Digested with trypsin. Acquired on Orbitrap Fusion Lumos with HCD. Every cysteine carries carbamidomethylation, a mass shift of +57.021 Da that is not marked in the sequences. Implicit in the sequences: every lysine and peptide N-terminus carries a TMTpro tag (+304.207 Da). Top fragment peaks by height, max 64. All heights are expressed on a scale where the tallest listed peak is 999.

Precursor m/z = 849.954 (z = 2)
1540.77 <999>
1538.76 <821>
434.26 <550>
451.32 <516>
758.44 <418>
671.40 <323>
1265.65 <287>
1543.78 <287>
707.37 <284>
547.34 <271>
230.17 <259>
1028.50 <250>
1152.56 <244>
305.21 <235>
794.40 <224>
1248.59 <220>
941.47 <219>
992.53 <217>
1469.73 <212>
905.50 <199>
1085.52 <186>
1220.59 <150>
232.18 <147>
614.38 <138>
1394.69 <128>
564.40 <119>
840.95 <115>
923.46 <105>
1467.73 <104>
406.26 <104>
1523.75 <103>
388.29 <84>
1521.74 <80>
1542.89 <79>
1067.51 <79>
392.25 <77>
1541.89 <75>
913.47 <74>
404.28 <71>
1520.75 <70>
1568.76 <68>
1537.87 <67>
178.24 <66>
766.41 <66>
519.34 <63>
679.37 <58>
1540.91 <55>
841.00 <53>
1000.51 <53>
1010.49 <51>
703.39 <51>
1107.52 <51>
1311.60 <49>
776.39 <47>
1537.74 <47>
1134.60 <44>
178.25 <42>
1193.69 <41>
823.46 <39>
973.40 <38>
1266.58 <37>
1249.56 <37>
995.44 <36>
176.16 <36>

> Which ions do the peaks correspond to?
305.21: intact tag
406.26: a1
434.26: b1
451.32: y1
519.34: a2
547.34: b2
614.38: y2
671.40: y3
679.37: a3
707.37: b3
758.44: y4
766.41: a4
776.39: b4-H2O
794.40: b4
840.95: p-H2O 2+
905.50: y5
913.47: a5
923.46: b5-H2O
941.47: b5
992.53: y6
1000.51: a6
1010.49: b6-H2O
1028.50: b6
1067.51: b7-H2O
1085.52: b7
1152.56: y7
1220.59: a8
1248.59: b8
1265.65: y8

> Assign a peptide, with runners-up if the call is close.
ELCSFSGYK - 0.99

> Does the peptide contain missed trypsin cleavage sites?
No missed cleavages.

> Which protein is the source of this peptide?
Large ribosomal subunit protein eL24 (RPL24, P83731), residues 4 to 12.